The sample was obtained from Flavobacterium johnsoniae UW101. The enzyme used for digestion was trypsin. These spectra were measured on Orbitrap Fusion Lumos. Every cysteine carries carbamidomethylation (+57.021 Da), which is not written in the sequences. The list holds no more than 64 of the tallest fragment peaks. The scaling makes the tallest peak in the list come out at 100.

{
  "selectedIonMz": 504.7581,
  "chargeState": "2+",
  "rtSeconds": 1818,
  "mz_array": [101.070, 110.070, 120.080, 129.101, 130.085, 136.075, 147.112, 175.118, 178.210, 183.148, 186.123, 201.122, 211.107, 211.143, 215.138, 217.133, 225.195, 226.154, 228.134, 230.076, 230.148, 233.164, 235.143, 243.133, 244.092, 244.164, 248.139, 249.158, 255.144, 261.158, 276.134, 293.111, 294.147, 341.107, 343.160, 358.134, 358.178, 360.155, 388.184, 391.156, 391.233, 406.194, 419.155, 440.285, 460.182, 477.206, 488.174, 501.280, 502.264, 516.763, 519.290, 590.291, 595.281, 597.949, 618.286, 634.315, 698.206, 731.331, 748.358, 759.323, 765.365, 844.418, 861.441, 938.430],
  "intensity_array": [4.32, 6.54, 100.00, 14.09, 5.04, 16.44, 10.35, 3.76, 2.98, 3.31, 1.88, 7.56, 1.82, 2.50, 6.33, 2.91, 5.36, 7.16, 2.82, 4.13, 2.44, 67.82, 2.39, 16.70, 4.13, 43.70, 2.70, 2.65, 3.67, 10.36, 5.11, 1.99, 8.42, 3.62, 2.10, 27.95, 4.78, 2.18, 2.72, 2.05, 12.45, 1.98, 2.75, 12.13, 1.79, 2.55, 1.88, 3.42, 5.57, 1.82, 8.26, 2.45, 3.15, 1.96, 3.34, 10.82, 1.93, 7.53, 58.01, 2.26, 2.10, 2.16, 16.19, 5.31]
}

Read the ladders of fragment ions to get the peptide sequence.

Converting the precursor at m/z 504.7581 (2+) to neutral mass gives 1007.502 Da.

Beginning at water plus a proton (19.018), read the y ions from the C-terminus:
y1 147.112: +128.094 = K
y2 244.164: +97.052 = P
y3 391.233: +147.069 = F
y4 519.290: +128.057 = Q
y5 634.315: +115.025 = D
y6 748.358: +114.043 = N
y7 861.441: +113.083 = L/I
The last y ion falls 147.07 short of MH+, which corresponds to F

The b ions, taken from the N-terminus, build up from a proton (1.007):
b2 261.158: +260.151 = a gap that may be F + L/I (this step gives no order)
b(n) 618.286: +357.128 = a gap that this step does not resolve
End of the b ladder to MH+ - H2O: 372.21 = a gap that this step does not resolve

Assigned peptide FLNDQFPK, theoretical mass 1007.508 Da. Note that the steps do not separate L from I.

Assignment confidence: 99%
Identified fragments: imm. Q (101.070), imm. F (120.080), y1-H2O (129.101), y1-NH3 (130.085), y1 (147.112), y2-H2O (226.154), int LN (228.134), int ND (230.076), a2 (233.164), int DQ (244.092), y2 (244.164), int QF-CO (248.139), b2 (261.158), int QF (276.134), int LND (343.160), int NDQ (358.134), b3-NH3 (358.178), int DQF (391.156), y3 (391.233), y4-H2O (501.280), y4-NH3 (502.264), y4 (519.290), a5 (590.291), b5 (618.286), y5 (634.315), y6-NH3 (731.331), y6 (748.358), y7-NH3 (844.418), y7 (861.441)